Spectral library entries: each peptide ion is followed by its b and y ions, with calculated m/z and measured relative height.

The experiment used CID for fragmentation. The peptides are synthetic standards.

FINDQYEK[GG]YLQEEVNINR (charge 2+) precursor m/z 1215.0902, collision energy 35
mz 375.203 intensity 1 (b3)
mz 402.246 intensity 8 (y3)
mz 490.230 intensity 4 (b4)
mz 516.289 intensity 51 (y4)
mz 615.357 intensity 35 (y5)
mz 618.288 intensity 5 (b5)
mz 744.400 intensity 52 (y6)
mz 760.397 intensity 2 (y11(2+))
mz 778.873 intensity 2 (b11(2+))
mz 781.352 intensity 10 (b6)
mz 824.918 intensity 1 (y12(2+))
mz 873.442 intensity 79 (y7)
mz 906.450 intensity 4 (y13(2+))
mz 907.915 intensity 1 (b13(2+))
mz 910.394 intensity 9 (b7)
mz 970.479 intensity 7 (y14(2+))
mz 1001.501 intensity 90 (y8)
mz 1027.993 intensity 9 (y15(2+))
mz 1085.014 intensity 17 (y16(2+))
mz 1114.585 intensity 89 (y9)
mz 1141.556 intensity 3 (y17(2+))
mz 1152.532 intensity 29 (b8)
mz 1277.648 intensity 100 (y10)
mz 1315.595 intensity 28 (b9)
mz 1428.679 intensity 31 (b10)
mz 1519.786 intensity 42 (y11)
mz 1556.738 intensity 20 (b11)
mz 1648.829 intensity 35 (y12)
mz 1685.781 intensity 17 (b12)
mz 1811.892 intensity 23 (y13)
mz 1814.823 intensity 10 (b13)
mz 1913.892 intensity 23 (b14)
mz 1939.951 intensity 4 (y14)

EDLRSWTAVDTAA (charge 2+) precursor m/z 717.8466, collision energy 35
mz 262.140 intensity 3 (y3)
mz 377.167 intensity 23 (y4)
mz 444.714 intensity 5 (b7(2+))
mz 476.235 intensity 11 (y5)
mz 480.233 intensity 3 (b8(2+))
mz 514.262 intensity 11 (b4)
mz 529.767 intensity 8 (b9(2+))
mz 539.270 intensity 3 (y10(2+))
mz 547.272 intensity 8 (y6)
mz 587.280 intensity 15 (b10(2+))
mz 595.812 intensity 10 (y11(2+))
mz 601.294 intensity 8 (b5)
mz 637.804 intensity 75 (b11(2+))
mz 648.320 intensity 15 (y7)
mz 653.325 intensity 3 (y12(2+))
mz 673.323 intensity 77 (b12(2+))
mz 787.373 intensity 21 (b6)
mz 834.399 intensity 2 (y8)
mz 888.421 intensity 23 (b7)
mz 921.431 intensity 5 (y9)
mz 959.458 intensity 30 (b8)
mz 1058.526 intensity 100 (b9)
mz 1077.532 intensity 3 (y10)
mz 1173.553 intensity 15 (b10)
mz 1274.601 intensity 7 (b11)

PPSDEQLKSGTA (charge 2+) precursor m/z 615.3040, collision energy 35
mz 191.103 intensity 1 (y2)
mz 195.113 intensity 1 (b2)
mz 248.124 intensity 1 (y3)
mz 282.145 intensity 6 (b3)
mz 335.156 intensity 3 (y4)
mz 397.172 intensity 36 (b4)
mz 417.222 intensity 1 (y8(2+))
mz 448.230 intensity 2 (b8(2+))
mz 463.251 intensity 21 (y5)
mz 491.746 intensity 20 (b9(2+))
mz 518.251 intensity 8 (y10(2+))
mz 520.256 intensity 16 (b10(2+))
mz 526.214 intensity 22 (b5)
mz 566.778 intensity 100 (y11(2+))
mz 570.780 intensity 68 (b11(2+))
mz 576.335 intensity 26 (y6)
mz 654.273 intensity 18 (b6)
mz 704.394 intensity 10 (y7)
mz 767.357 intensity 58 (b7)
mz 833.436 intensity 20 (y8)
mz 895.452 intensity 58 (b8)
mz 948.463 intensity 7 (y9)
mz 982.484 intensity 3 (b9)
mz 1035.495 intensity 9 (y10)
mz 1039.505 intensity 3 (b10)
mz 1132.548 intensity 12 (y11)